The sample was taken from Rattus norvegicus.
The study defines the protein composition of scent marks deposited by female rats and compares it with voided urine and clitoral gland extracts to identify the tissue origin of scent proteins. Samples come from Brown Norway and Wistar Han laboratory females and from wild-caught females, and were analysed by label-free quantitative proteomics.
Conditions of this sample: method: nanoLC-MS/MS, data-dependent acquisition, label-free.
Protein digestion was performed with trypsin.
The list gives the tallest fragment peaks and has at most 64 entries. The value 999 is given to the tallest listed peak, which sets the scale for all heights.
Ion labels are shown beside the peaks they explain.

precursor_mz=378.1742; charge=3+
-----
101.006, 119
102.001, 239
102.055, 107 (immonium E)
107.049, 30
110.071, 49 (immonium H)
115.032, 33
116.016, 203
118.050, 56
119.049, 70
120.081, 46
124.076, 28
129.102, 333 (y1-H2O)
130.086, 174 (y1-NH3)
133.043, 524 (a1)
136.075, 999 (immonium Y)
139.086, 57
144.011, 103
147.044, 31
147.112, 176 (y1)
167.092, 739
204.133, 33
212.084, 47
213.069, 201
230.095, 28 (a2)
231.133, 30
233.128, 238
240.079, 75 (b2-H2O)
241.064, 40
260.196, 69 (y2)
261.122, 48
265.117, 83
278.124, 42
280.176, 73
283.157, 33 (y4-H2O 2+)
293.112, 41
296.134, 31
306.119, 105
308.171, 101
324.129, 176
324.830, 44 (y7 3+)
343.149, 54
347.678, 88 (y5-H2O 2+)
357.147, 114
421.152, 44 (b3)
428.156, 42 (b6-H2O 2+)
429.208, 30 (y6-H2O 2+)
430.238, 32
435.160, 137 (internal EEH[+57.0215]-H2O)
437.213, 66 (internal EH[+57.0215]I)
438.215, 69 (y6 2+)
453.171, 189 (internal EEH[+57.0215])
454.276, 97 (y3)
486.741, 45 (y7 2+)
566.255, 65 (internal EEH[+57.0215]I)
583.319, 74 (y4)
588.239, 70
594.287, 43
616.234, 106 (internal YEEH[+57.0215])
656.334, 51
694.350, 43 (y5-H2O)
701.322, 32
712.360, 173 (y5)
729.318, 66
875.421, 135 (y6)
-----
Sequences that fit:
1. C[+57.0215]PYEEH[+57.0215]IK	0.90
Modifications: carbamidomethylation on C1 and carbamidomethylation on H6; Chemical formula: C49H73N13O16S; Error: -1.0 ppm; Matched intensity: 53%; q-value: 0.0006; Protein match: Albumin (Alb, P02770); Protein positions: 58-65; Organism: Rattus norvegicus; Precursor neutral mass: 1131.501 Da; Order not shown by the fragments: none